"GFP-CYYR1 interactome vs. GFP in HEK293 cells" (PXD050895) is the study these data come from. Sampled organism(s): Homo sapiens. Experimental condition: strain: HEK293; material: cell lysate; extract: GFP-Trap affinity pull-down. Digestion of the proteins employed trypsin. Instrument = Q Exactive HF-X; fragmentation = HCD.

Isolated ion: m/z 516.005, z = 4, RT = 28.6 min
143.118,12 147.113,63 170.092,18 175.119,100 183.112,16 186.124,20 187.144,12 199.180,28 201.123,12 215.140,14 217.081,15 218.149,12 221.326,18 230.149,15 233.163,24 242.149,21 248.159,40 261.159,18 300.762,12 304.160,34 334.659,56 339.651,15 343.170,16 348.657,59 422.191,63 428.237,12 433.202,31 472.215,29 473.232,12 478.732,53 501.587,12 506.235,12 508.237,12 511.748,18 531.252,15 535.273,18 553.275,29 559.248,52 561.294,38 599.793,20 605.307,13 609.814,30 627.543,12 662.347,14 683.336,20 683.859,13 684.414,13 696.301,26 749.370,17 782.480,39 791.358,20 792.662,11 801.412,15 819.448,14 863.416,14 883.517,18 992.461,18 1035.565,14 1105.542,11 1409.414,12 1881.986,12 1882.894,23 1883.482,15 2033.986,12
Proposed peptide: RADESHFLIENSTKEER - 99%
Calculated mass: 2059.9923 Da
Share of listed intensity explained: 54%
Bonds covered: 14 of 16
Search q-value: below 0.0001
Protein's organism: Homo sapiens
Neutral mass: 2059.991 Da
Ions assigned: 175.119 is y1 | 217.081 is int. ES | 230.149 is int. TK | 233.163 is int. FL-CO | 261.159 is int. FL | 304.160 is y2 | 339.651 is b6-H2O^2 | 343.170 is b3 | 348.657 is b6^2 | 422.191 is b7^2 | 433.202 is y3 | 472.215 is b4 | 478.732 is b8^2 | 501.587 is y12^3 | 511.748 is precursor-NH3^4 | 531.252 is a5 | 535.273 is b9^2 | 553.275 is y9^2 | 559.248 is b5 | 561.294 is y4 | 599.793 is b10^2 | 609.814 is y10^2 | 662.347 is y5 | 696.301 is b6 | 749.370 is y6 | 863.416 is y7 | 992.461 is y8 | 1105.542 is y9